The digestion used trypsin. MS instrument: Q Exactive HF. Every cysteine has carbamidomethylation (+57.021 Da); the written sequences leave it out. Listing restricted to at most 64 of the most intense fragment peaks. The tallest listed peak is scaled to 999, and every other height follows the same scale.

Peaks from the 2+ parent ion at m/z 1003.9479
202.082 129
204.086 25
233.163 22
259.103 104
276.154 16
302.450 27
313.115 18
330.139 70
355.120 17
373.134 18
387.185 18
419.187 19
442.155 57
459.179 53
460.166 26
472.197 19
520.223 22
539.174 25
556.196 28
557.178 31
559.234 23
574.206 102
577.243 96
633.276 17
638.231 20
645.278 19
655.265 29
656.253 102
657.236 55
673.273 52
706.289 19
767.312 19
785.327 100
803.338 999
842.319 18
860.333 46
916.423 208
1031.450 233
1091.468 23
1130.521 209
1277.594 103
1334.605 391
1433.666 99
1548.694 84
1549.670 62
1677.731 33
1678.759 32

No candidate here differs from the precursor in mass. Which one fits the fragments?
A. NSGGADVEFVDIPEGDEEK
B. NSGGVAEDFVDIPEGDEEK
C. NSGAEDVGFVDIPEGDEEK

Choose C, NSGAEDVGFVDIPEGDEEK. b and y ions matched: 12 for A, 12 for B and 20 for C.

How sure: 0.99
Explained peaks: 803.338 -> y7, 1334.605 -> y12, 1031.450 -> y9, 1130.521 -> y10, 916.423 -> y8, 202.082 -> b2, 259.103 -> b3, 1277.594 -> y11, 574.206 -> b6, 656.253 -> b7-17, 785.327 -> y7-18, 1433.666 -> y13, 577.243 -> y5, 1548.694 -> y14, 330.139 -> b4, 442.155 -> b5-17, 657.236 -> int(PEGDEE), 459.179 -> b5, 673.273 -> b7, 860.333 -> b9-17, 1677.731 -> y15, 557.178 -> b6-17, 655.265 -> b7-18, 556.196 -> b6-18, 1091.468 -> b11, 559.234 -> y5-18, 520.223 -> y4, 706.289 -> y6, 645.278 -> a7, 313.115 -> b4-17, 387.185 -> y3-18, 373.134 -> int(GAED), 276.154 -> y2